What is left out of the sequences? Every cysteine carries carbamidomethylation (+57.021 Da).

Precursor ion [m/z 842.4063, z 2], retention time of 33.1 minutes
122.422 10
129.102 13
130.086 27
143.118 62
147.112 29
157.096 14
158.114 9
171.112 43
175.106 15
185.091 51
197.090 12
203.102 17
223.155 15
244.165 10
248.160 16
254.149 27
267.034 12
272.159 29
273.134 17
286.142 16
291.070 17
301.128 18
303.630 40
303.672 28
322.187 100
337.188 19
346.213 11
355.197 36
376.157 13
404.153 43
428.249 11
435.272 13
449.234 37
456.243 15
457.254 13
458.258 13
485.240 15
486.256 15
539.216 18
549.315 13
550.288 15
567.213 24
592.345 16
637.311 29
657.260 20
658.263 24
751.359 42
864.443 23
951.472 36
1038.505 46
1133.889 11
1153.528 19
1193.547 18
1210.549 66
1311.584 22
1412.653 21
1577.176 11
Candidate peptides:
#1 GLTTTGN(deam)SSLNSTSNTK 0.99
Mods: deamidation on N7; Elemental formula: C66H114N20O31; Monoisotopic mass: 1682.7959 Da; Mass error: +1.3 ppm; Share of listed intensity explained: 54%; Backbone bonds with an ion: 14 of 16; From protein: Zinc finger RNA-binding protein (ZFR, Q96KR1); Position in protein: 468-484; Organism: Homo sapiens; Precursor neutral mass: 1682.798 Da; Residues the ladder does not order: G1-L2, S14-N15
Peak labels:
y1-H2O: 129.102
y1-NH3: 130.086
a2: 143.118
y1: 147.112
b2: 171.112
internal TT-CO: 175.106
internal TT-H2O: 185.091
internal TT: 203.102
a3: 244.165
y2: 248.160
b3-H2O: 254.149
b3: 272.159
b4-H2O: 355.197
y4: 449.234
b5-H2O: 456.243
y5: 550.288
y6: 637.311
y7: 751.359
y8: 864.443
y9: 951.472
y10: 1038.505
y11: 1153.528
y12: 1210.549
y13: 1311.584
y14: 1412.653

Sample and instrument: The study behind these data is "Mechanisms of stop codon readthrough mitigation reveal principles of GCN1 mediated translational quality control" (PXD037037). Species listed for the study: Caenorhabditis elegans and Homo sapiens. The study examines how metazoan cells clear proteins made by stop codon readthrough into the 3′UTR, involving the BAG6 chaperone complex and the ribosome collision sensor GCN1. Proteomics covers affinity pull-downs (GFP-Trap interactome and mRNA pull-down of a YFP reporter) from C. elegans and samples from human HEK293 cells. The sample was digested using trypsin. Data were collected with HCD fragmentation on Q Exactive HF.